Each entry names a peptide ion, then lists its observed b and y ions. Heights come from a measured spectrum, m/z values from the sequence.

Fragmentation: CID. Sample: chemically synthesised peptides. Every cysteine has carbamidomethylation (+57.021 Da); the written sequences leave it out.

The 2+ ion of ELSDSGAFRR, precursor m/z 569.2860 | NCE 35
175.119 4 y1
303.677 1 y5++
347.193 100 y6++
404.707 3 y7++
445.193 1 b4
448.223 4 y8++
478.288 2 y3
504.765 33 y9++
532.225 4 b5
589.246 6 b6
606.347 1 y5
693.379 5 y6
963.453 5 b9

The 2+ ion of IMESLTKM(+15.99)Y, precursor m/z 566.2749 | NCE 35
182.081 14 y1
245.132 9 b2
329.117 45 y2
374.174 4 b3
402.220 3 b7++
444.213 12 y7++
457.212 15 y3
461.206 23 b4
475.738 100 b8++
509.733 4 y8++
558.259 45 y4
574.291 4 b5
671.343 7 y5
675.338 7 b6
758.375 14 y6
803.433 30 b7
887.418 29 y7
950.469 24 b8
1018.458 2 y8

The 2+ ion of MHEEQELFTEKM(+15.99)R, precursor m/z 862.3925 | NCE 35
269.107 83 b2
398.149 67 b3
450.249 50 y3
527.192 33 b4
579.292 33 y4
655.250 33 b5
680.340 83 y5
728.343 83 y11++
784.293 83 b6
796.872 100 y12++
827.408 100 y6
897.377 67 b7
940.492 83 y7
1044.446 100 b8
1069.535 50 y8
1145.493 33 b9
1197.593 67 y9
1274.536 67 b10
1326.636 67 y10
1402.631 17 b11
1455.678 67 y11

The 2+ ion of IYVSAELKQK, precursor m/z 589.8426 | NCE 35
275.171 5 y2
277.155 43 b2
358.719 2 y6++
376.223 9 b3
402.235 6 y7++
403.266 10 y3
451.769 71 y8++
452.761 2 b8++
463.255 4 b4
516.350 18 y4
533.301 56 y9++
534.292 5 b5
645.393 23 y5
663.335 8 b6
716.430 24 y6
776.419 8 b7
803.462 97 y7
902.531 100 y8
904.514 7 b8
1032.572 11 b9
1065.594 6 y9

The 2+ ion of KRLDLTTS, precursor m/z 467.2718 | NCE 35
207.098 30 y2
285.203 5 b2
308.145 6 y3
313.703 2 b5++
364.227 16 b6++
398.287 8 b3
403.224 4 y7++
414.751 100 b7++
421.229 10 y4
513.314 35 b4
626.398 27 b5
649.340 2 y6
727.446 51 b6
805.441 5 y7
828.494 4 b7

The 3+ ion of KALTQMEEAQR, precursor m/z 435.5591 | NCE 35
175.119 12 y1
187.611 3 y3++
200.139 4 b2
252.132 5 y4++
271.668 9 b5++
303.178 22 y2
313.223 18 b3
316.654 12 y5++
337.189 12 b6++
374.215 46 y3
382.174 31 y6++
401.710 91 b7++
414.271 16 b4
446.203 4 y7++
466.231 45 b8++
496.727 13 y8++
501.750 20 b9++
503.257 100 y4
542.330 62 b5
553.269 2 y9++
565.779 15 b10++
588.788 5 y10++
632.300 45 y5
673.370 23 b6
763.340 15 y6
802.413 10 b7
931.455 2 b8

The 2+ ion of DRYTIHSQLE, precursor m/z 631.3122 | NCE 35
261.145 8 y2
272.135 1 b2
389.203 2 y3
393.698 10 b6++
435.199 5 b3
437.214 9 b7++
476.235 7 y4
501.244 65 b8++
536.246 6 b4
557.786 100 b9++
573.799 30 y9++
613.294 36 y5
649.330 21 b5
726.378 3 y6
786.389 42 b6
827.426 1 y7
873.421 11 b7
990.489 2 y8
1001.480 6 b8

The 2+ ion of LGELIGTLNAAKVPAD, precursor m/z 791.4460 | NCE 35
300.155 1 b3
302.135 39 y3
401.203 5 y4
413.239 2 b4
526.324 2 b5
529.298 7 y5
600.335 4 y6
640.882 2 b13++
641.872 1 y13++
671.372 2 y7
684.393 1 b7
689.409 4 b14++
724.927 9 b15++
898.499 2 y9
982.557 2 b10
999.547 1 y10
1053.594 6 b11
1056.568 9 y11
1169.652 2 y12
1181.689 11 b12
1280.757 100 b13
1282.737 6 y13

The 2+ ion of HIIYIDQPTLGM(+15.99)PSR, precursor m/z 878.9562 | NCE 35
251.150 8 b2
359.204 12 y3
364.234 18 b3
442.237 3 b7++
506.239 4 y4
527.298 26 b4
563.261 16 y5
640.382 34 b5
676.345 7 y6
697.343 2 y12++
753.885 2 y13++
755.409 64 b6
777.392 4 y7
791.900 1 b14++
810.427 100 y14++
883.467 8 b7
980.520 2 b8
1002.504 73 y9
1081.568 5 b9
1117.531 68 y10
1194.652 15 b10
1230.615 34 y11
1251.673 4 b11
1393.678 57 y12
1398.709 14 b12
1506.762 92 y13
1582.793 2 b14
1619.846 4 y14

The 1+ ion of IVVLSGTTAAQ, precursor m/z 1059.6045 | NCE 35
425.312 1 b4
512.344 1 b5
548.267 4 y6
569.366 2 b6
635.299 9 y7
670.413 7 b7
748.384 15 y8
771.461 10 b8
842.498 51 b9
847.452 8 y9
913.535 100 b10

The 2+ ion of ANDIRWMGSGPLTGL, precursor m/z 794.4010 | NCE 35
290.171 5 y3
301.114 4 b3
403.255 2 y4
414.198 2 b4
500.308 12 y5
557.329 17 y6
570.299 18 b5
587.805 2 y11++
593.277 5 b11++
644.361 15 y7
649.819 10 b12++
700.343 82 b13++
701.383 50 y8
728.854 100 b14++
756.379 15 b6
758.882 3 y14++
832.423 9 y9
887.419 60 b7
944.441 17 b8
1018.503 16 y10
1031.473 27 b9
1088.494 19 b10
1174.604 13 y11
1185.547 4 b11
1287.688 3 y12
1298.631 21 b12